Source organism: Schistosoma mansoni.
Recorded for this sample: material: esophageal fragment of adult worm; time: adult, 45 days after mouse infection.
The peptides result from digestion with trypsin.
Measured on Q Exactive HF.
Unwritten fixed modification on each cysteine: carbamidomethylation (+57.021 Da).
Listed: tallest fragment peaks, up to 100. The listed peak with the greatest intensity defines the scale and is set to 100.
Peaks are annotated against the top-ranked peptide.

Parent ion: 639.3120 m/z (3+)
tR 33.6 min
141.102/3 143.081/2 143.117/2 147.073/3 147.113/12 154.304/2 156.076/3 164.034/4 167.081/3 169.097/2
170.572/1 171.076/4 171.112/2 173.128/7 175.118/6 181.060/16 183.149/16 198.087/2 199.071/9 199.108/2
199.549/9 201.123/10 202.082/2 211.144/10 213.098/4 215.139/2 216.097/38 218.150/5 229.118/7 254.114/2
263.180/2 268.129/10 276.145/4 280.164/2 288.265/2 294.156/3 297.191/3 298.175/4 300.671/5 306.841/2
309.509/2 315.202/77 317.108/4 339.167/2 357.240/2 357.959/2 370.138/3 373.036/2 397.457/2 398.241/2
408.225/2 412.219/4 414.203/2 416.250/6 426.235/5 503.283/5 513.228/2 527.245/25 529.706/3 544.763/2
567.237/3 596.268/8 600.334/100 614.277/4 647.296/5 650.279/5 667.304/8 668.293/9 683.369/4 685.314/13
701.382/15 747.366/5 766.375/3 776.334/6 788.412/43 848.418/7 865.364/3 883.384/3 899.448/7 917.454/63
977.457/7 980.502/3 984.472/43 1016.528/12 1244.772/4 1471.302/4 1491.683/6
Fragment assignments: 147.113 y1 +K, 218.150 y2 +A, 315.202 y3 +P, 416.250 y4 +T, 503.283 y5 +S, 600.334 y6 +P, 300.671 y6^2, 701.382 y7 +T, 788.412 y8 +S, 917.454 y9 +E, 1016.528 y10 +V, 216.097 b2 +SQ, 426.235 b4 +PL, 201.123 y2-NH3, 297.191 y3-H2O, 298.175 y3-NH3, 398.241 y4-H2O, 683.369 y7-H2O, 899.448 y9-H2O, 198.087 b2-H2O, 199.071 b2-NH3, 408.225 b4-H2O, 883.384 b9-NH3, 141.102 int PA-CO, 143.117 int AV-CO, 169.097 int PA, 171.112 int AV, 183.149 int PL-CO, 199.108 int TP, 202.082 int SN, 211.144 int PL, 229.118 int VE, 317.108 int SND, 412.219 int PLSN, 527.245 int PLSND, 614.277 int PLSNDS
Candidates:
* SQPLSNDSAVESTPSTPAK 99%
Mods: none
Formula: C79H130N22O33
Precursor mass error: -1.5 ppm
Intensity explained: 66%
Cleavages seen: 12 of 18
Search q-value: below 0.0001
Source protein: LLGL domain-containing protein (A0A5K4FD99)
Location: 290-308
Measured neutral mass: 1914.914 Da
Stretches of unproven order: S1-Q2, P3-L4, S5-A9